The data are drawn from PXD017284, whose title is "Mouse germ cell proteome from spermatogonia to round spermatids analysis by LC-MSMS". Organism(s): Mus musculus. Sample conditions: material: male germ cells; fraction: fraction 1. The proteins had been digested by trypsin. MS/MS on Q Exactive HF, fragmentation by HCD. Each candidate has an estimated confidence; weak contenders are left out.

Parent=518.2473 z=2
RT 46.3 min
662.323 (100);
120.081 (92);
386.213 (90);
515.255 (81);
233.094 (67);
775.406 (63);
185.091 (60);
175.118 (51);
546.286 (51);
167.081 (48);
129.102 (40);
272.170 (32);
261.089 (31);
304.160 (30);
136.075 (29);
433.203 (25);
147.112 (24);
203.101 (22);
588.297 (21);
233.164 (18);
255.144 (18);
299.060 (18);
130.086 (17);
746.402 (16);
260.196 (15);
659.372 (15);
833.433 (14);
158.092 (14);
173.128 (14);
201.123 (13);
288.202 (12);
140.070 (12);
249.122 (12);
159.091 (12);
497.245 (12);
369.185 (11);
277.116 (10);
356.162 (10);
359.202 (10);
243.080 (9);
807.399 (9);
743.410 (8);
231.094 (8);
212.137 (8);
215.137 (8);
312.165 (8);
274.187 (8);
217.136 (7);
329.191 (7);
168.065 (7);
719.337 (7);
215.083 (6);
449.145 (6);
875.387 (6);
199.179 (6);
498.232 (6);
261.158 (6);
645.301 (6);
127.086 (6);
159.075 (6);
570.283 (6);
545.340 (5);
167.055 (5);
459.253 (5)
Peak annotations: 120.081 F immonium, 158.092 y_1-NH3, 175.118 y_1, 233.094 a_2, 233.164 LF-CO internal, 243.080 b_2-H2O, 249.122 FE-CO internal, 255.144 y_2-NH3, 261.089 b_2, 261.158 LF internal, 272.170 y_2, 277.116 FE internal, 312.165 y_3-NH3, 329.191 y_3, 356.162 b_3-H2O, 369.185 y_4-NH3, 386.213 y_4, 497.245 y_5-H2O, 498.232 y_5-NH3, 515.255 y_5, 645.301 y_6-NH3, 662.323 y_6, 775.406 y_7
Sequence: EMLFEGGPR
Confidence: very high
Elemental formula: C45H70N12O14S
Protein: Nuclear pore membrane glycoprotein 210 (Nup210, Q9QY81)
Position in protein: 661-669
Observed mass: 1034.480 Da
Residues the ladder does not order: E1-M2